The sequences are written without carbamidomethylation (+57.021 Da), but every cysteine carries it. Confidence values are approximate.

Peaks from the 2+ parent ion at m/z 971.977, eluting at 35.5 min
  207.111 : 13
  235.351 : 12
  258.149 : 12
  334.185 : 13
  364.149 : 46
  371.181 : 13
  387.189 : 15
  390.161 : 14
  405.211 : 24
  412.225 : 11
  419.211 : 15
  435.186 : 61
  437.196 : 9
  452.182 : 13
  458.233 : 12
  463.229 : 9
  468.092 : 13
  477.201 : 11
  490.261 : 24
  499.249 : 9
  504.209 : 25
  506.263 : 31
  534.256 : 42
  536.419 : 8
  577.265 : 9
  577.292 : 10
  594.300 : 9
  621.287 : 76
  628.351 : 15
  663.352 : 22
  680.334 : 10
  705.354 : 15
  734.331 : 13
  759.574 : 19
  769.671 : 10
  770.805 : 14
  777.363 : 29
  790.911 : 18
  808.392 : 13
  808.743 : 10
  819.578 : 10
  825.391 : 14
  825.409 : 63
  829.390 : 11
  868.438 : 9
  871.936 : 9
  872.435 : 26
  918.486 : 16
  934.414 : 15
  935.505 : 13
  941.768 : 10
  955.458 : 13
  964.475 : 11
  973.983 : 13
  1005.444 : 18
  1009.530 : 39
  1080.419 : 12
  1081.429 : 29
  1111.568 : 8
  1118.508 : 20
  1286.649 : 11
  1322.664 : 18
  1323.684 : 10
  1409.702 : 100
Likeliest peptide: AEYAVSPDTAIYATATGNK
Assignment confidence: 0.99
Other candidates: none
Molecular formula: C85H131N21O31
Explained intensity: 46%
Backbone bonds with an ion: 9 of 18
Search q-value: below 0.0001
Protein match: Beta-barrel porin type 2 (CCNA_00162, A0A0H3C3X1)
Protein positions: 225-243
Taxon: Caulobacter vibrioides
Measured neutral mass: 1941.939 Da
Ions assigned: b3+ 364.149; b4+ 435.186; y5+ 490.261; a5+ 506.263; b5+ 534.256; b6+ 621.287; y14++ 705.354; y8-NH3+ 808.392; y8+ 825.409; y17++ 871.936; b9+ 934.414; b10+ 1005.444; y10+ 1009.530; y13+ 1322.664; y14+ 1409.702

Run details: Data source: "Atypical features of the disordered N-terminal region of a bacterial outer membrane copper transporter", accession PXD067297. Sample: Caulobacter vibrioides NA1000. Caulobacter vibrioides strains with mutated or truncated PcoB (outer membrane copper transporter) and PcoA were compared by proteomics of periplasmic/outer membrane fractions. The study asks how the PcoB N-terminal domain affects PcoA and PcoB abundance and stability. Sample conditions: strain: NA1000; medium: PYE. Proteins were subjected to digestion with trypsin. MS instrument: timsTOF Pro.